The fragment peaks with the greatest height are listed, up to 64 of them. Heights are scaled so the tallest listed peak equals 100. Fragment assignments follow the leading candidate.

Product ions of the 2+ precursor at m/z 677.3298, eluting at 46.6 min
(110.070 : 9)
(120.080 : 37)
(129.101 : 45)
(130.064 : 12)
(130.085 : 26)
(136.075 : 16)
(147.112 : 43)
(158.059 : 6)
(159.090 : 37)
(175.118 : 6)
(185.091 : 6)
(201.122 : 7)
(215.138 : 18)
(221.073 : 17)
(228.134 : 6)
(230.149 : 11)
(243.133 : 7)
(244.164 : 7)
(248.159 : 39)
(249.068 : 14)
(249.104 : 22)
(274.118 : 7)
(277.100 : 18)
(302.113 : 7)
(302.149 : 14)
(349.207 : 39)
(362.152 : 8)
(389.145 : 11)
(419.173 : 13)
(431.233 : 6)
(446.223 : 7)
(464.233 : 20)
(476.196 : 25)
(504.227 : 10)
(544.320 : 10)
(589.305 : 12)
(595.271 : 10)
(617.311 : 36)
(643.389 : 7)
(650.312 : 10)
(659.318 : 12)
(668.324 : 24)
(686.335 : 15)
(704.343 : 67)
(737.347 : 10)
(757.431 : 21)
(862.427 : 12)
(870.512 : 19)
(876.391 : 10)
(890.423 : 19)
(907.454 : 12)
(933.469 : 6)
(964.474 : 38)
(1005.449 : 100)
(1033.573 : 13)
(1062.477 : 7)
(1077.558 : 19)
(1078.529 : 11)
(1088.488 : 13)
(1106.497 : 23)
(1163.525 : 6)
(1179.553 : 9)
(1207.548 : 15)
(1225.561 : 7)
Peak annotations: no ion series assigned
Putative IDs: not identified
Observed mass: 1352.645 Da

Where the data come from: The sample analysed here came from Homo sapiens. The study asks which human proteins physically associate with Amuc_2172, a GCN5-related acetyltransferase from Akkermansia muciniphila that acts as a histone lactylation transferase. HEK293T cells expressing Flag-tagged Amuc_2172 or a control vector were subjected to anti-Flag immunoprecipitation, and the co-purified proteins were identified by LC-MS/MS. Sample conditions: strain: HEK293T; material: cells; genotype: control vector; treatment: control (empty vector); extract: anti-Flag immunoprecipitation. Enzymatic digestion was performed using trypsin. Instrument used: Orbitrap Fusion Lumos. Fragmentation used: HCD.